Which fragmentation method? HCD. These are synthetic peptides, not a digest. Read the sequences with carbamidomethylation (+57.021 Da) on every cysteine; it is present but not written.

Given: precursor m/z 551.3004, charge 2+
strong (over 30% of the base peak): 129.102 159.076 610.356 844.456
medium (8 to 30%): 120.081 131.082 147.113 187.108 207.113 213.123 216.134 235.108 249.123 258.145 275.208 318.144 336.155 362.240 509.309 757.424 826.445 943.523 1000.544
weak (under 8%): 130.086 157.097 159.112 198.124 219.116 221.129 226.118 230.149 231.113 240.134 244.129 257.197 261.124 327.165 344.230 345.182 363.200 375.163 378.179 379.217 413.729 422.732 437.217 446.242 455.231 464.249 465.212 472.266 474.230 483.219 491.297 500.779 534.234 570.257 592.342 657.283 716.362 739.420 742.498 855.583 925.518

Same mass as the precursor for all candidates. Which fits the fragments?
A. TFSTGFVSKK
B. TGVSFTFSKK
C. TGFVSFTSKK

B
b and y ions with a match: 7 for A, 15 for B and 9 for C.

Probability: 99%
Fragment matches:
- y7, 844.46
- b2, 159.08
- y1-H2O, 129.10
- y5, 610.36
- y6, 757.42
- internal SK, 216.13
- y3, 362.24
- y4, 509.31
- internal SFT, 336.16
- y2, 275.21
- a2, 131.08
- internal SFT-H2O, 318.14
- b3, 258.15
- y1, 147.11
- y8, 943.52
- y9, 1000.54
- Imm-F, 120.08
- internal SF, 235.11
- internal SF-CO, 207.11
- internal VS, 187.11
- y7-H2O, 826.45
- internal FT, 249.12
- y7++, 422.73
- b4-H2O, 327.17
- internal FSK, 363.20
- y1-NH3, 130.09
- internal GV, 157.10
- internal GVS, 244.13
- y2-H2O, 257.20
- internal FT-CO, 221.13
- b3-H2O, 240.13
- internal VS-CO, 159.11
- internal TFSK, 464.25
- internal SK-H2O, 198.12
- internal GVS-H2O, 226.12
- y9++, 500.78
- y6-H2O, 739.42
- y3-H2O, 344.23
- y8++, 472.27
- y5-H2O, 592.34
- y6++, 379.22
- a3, 230.15
- y7-H2O++, 413.73
- b5-H2O, 474.23
- y4-H2O, 491.30
- y8-H2O, 925.52
- internal FT-H2O, 231.11